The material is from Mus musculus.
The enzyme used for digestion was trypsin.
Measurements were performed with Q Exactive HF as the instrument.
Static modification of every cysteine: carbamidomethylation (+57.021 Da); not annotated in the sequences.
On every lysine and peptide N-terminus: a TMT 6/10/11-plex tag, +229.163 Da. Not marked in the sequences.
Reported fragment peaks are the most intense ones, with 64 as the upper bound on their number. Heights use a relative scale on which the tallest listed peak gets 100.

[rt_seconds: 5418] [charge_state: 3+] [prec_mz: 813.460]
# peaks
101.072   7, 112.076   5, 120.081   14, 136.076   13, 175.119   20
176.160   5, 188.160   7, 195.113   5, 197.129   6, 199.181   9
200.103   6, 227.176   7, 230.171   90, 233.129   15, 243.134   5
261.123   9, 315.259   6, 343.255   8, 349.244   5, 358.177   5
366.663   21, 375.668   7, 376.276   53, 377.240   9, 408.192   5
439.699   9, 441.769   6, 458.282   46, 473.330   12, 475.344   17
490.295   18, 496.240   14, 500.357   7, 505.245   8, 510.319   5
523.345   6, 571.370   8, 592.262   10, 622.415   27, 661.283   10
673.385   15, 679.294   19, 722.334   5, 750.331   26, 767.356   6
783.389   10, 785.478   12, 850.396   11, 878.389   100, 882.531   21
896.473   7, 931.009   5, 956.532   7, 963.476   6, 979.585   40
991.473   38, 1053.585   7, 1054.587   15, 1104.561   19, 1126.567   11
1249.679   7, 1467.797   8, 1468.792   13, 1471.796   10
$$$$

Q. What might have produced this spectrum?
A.
* DSCSAQILILEPPYFVK (90%)

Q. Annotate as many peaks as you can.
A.
101.072 → immonium Q
120.081 → immonium F
136.076 → immonium Y
195.113 → PP internal
199.181 → IL-CO internal
200.103 → AQ internal
227.176 → IL internal
230.171 → whole tag
233.129 → PY-CO internal
243.134 → LE internal
261.123 → PY internal
358.177 → PPY internal
376.276 → y1
408.192 → PYF internal
441.769 → y5 2+
475.344 → y2
490.295 → y6 2+
505.245 → PPYF internal
592.262 → b3
622.415 → y3
661.283 → b4-H2O
679.294 → b4
722.334 → a5
750.331 → b5
785.478 → y4
850.396 → a6
878.389 → b6
882.531 → y5
963.476 → a7
979.585 → y6
991.473 → b7
1104.561 → b8

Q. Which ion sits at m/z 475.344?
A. The signal at m/z 475.344 is annotated y2: the last 2 residues (VK), charge 1+.